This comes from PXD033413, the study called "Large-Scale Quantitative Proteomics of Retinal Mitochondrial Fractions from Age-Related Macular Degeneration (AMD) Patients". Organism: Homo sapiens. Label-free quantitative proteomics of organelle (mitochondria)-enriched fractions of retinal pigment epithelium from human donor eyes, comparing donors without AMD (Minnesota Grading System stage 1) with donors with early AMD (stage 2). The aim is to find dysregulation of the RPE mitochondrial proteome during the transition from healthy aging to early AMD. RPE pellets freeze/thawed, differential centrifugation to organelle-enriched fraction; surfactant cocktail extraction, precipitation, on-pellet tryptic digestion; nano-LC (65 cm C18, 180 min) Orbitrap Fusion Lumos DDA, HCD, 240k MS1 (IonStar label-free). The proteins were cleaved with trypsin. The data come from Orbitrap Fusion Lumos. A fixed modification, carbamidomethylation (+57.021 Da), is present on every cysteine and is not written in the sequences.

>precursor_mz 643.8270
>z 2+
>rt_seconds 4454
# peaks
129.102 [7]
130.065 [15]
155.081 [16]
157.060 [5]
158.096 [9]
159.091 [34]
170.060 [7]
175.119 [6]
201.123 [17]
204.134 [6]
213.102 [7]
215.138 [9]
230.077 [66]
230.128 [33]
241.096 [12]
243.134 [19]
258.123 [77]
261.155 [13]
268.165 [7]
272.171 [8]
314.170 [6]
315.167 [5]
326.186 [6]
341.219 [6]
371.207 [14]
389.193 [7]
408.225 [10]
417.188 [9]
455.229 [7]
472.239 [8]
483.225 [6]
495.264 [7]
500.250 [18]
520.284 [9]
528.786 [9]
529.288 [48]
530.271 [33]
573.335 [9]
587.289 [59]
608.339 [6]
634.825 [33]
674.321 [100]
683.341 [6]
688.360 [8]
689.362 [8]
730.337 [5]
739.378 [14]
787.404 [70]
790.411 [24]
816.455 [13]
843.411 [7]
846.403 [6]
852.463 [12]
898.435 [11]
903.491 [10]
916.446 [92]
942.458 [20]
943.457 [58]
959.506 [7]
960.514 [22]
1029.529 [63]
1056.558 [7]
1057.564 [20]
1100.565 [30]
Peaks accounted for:
m/z 175.119: y1
m/z 530.271: y6
m/z 587.289: y7
m/z 674.321: y8
m/z 787.404: y9
m/z 916.446: y10
m/z 1029.529: y11
m/z 1100.565: y12
m/z 258.123: b2
m/z 371.207: b3
m/z 500.250: b4
m/z 898.435: y10-H2O
m/z 739.378: b7-H2O
m/z 230.128: a2
m/z 634.825: precursor-H2O^2
m/z 155.081: int(GP)
m/z 201.123: int(LS)
m/z 215.138: int(IE-CO)
m/z 243.134: int(IE)
m/z 314.170: int(AIE)
m/z 159.091: Imm-W
Candidate peptides:
1) WAIELSGPGGGSR (prob. 0.99)
Modifications: none | Chemical formula: C56H87N17O18 | Mass error: -1.6 ppm | Intensity explained: 58% | Backbone bonds with an ion: 8 of 12 | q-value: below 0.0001 | Source protein: ER membrane protein complex subunit 4 (EMC4, Q5J8M3) | Residues: 17-29 | Observed mass: 1285.639 Da | Residues the ladder does not order: P8-S12